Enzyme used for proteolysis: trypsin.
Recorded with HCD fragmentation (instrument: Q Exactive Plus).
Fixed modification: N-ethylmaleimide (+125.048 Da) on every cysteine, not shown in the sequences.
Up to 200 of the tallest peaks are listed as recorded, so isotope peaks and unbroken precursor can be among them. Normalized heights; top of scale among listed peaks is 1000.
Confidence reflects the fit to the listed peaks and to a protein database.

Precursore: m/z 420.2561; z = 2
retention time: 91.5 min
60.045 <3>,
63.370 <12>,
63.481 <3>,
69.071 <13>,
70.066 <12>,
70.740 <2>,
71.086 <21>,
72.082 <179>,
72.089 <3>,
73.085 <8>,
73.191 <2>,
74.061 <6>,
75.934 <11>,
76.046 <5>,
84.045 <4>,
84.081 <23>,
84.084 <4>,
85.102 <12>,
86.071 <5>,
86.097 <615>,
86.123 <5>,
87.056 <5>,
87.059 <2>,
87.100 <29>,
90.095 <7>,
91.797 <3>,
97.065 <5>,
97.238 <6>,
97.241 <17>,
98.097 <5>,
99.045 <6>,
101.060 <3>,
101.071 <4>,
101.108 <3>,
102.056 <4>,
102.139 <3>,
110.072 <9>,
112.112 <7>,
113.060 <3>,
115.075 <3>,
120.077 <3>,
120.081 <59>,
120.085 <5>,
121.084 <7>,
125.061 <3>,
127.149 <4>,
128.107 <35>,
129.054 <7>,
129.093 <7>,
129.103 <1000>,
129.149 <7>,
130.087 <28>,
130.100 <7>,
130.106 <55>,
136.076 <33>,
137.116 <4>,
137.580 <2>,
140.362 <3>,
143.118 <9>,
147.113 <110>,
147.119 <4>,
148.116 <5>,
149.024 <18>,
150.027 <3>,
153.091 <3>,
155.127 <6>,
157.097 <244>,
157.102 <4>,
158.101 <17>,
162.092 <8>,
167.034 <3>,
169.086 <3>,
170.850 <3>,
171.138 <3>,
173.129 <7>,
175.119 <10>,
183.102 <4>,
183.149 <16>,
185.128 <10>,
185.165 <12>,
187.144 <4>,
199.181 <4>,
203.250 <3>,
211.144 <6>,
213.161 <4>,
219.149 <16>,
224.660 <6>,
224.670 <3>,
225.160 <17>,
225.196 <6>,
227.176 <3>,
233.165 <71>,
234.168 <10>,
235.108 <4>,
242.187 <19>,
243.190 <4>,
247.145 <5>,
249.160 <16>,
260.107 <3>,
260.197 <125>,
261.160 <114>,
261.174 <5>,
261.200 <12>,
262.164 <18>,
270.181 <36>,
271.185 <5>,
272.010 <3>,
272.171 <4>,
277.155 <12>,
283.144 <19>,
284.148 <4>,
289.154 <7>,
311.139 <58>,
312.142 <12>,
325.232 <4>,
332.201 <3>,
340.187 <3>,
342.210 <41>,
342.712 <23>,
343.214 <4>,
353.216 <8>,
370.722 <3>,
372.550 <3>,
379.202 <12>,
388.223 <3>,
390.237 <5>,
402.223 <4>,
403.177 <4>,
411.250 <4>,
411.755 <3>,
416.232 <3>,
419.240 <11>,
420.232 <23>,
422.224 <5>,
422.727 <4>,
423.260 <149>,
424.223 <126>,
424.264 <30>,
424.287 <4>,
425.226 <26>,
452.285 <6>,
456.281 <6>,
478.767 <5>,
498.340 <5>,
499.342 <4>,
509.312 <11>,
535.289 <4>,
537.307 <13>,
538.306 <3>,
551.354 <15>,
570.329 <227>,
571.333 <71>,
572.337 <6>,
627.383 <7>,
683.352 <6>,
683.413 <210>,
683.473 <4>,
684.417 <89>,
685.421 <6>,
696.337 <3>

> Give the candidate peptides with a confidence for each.
* GVIFYLK	fairly high, 95%

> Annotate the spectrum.
y1 at 147.113, y2 at 260.197, y3 at 423.260, y4 at 570.329, y5 at 683.413, y5 2+ at 342.210, b2 at 157.097, b3 at 270.181, y1-NH3 at 130.087, y4-NH3 2+ at 277.155, a2 at 129.103, a3 at 242.187, parent-H2O 2+ at 411.250, int(VI-CO) at 185.165, int(VI) at 213.161, int(IF-CO) at 233.165, int(IF) at 261.160, int(FY-CO) at 283.144, int(FY) at 311.139, int(IFY) at 424.223, int(IFYL) at 537.307, imm. V at 72.082, imm. K-NH3 at 84.081, imm. L/I at 86.097, imm. K at 101.108, imm. F at 120.081, imm. Y at 136.076, imm. V isotope at 73.085, imm. F isotope at 121.084, y1 isotope at 148.116, b2 isotope at 158.101, int(IF-CO) isotope at 234.168, a3 isotope at 243.190, y2 isotope at 261.200, int(IF) isotope at 262.164, b3 isotope at 271.185, int(FY-CO) isotope at 284.148, int(FY) isotope at 312.142, y5 2+ isotope at 342.712, y5 2+ 2nd isotope at 343.214, parent-H2O 2+ isotope at 411.755, y3 isotope at 424.264, int(IFY) isotope at 425.226, int(IFYL) isotope at 538.306, y4 isotope at 571.333, y4 2nd isotope at 572.337, y5 isotope at 684.417, y5 2nd isotope at 685.421

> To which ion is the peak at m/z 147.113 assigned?
The peak at m/z 147.113 is the ion y1, which here means the last residue (K), charge 1+.

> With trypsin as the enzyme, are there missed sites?
No site was missed.